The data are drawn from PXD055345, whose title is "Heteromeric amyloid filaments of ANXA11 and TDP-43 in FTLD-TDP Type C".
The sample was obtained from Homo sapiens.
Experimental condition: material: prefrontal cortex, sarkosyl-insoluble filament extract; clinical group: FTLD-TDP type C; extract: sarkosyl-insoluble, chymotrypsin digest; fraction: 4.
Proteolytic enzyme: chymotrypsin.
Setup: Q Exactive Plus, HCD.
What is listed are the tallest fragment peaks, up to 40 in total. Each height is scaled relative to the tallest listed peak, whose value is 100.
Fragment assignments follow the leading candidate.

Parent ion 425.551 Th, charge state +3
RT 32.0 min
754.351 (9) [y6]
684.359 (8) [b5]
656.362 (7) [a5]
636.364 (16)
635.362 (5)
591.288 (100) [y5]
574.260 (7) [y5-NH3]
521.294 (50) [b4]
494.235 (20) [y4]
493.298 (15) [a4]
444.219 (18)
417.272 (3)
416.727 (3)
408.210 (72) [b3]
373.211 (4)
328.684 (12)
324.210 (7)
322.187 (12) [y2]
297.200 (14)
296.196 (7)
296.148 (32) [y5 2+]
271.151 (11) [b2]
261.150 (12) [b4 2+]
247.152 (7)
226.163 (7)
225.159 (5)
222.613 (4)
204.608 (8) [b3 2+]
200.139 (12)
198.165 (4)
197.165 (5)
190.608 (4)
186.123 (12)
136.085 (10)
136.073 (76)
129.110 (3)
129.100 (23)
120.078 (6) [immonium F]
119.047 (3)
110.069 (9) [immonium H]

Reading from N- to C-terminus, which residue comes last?
F (phenylalanine).

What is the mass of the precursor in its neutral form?
M = (m/z − 1.00728) × 3 = 1273.631 Da.

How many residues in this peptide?
Residues: 10.

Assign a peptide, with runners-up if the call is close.
NRHIYPGDRF
How sure: 99%
Alternative assignments: none found

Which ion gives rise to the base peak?
Identity of m/z 591.288: y5 - the last 5 residues (PGDRF), charge 1+.

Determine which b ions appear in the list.
b2, b3, b4 and b5.

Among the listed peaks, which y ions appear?
y2, y4, y5 and y6.

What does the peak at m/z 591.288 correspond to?
That peak, m/z 591.288, is y5: the last 5 residues (PGDRF), charge 1+.